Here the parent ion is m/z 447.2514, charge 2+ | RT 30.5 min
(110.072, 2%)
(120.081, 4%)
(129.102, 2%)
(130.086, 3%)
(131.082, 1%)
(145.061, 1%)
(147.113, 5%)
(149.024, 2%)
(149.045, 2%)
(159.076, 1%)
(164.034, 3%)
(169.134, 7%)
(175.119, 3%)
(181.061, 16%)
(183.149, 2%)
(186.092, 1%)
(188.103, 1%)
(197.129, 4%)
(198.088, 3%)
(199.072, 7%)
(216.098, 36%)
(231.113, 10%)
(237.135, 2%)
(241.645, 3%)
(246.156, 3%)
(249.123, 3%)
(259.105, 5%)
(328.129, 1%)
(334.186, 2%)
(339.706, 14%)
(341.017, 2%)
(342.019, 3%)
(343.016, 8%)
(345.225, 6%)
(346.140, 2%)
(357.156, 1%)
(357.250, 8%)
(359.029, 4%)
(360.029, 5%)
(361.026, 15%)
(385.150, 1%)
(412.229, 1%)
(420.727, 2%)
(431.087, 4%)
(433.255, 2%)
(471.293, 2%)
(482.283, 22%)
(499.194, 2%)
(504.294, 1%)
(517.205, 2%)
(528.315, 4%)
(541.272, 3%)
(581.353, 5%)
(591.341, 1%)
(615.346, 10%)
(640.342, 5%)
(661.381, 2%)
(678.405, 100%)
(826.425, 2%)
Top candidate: SQPVHVAR (near certain)
Modified residues: none; Error: +0.4 ppm; Backbone bonds with an ion: 6 of 7; From protein: Protein 4.2 (EPB42, P16452); Position in protein: 206-213; Observed mass: 892.488 Da
Annotation:
- 110.072: imm. H
- 169.134: int(PV-CO)
- 175.119: y1
- 188.103: a2
- 197.129: int(PV)
- 198.088: b2-H2O
- 199.072: b2-NH3
- 216.098: b2
- 237.135: int(VH)
- 241.645: y4^2
- 246.156: y2
- 334.186: int(PVH)
- 339.706: y6^2
- 345.225: y3
- 433.255: int(PVHV)
- 482.283: y4
- 504.294: int(PVHVA)
- 581.353: y5
- 661.381: y6-NH3
- 678.405: y6

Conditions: The origin of the sample is Homo sapiens. Fragmentation used: HCD.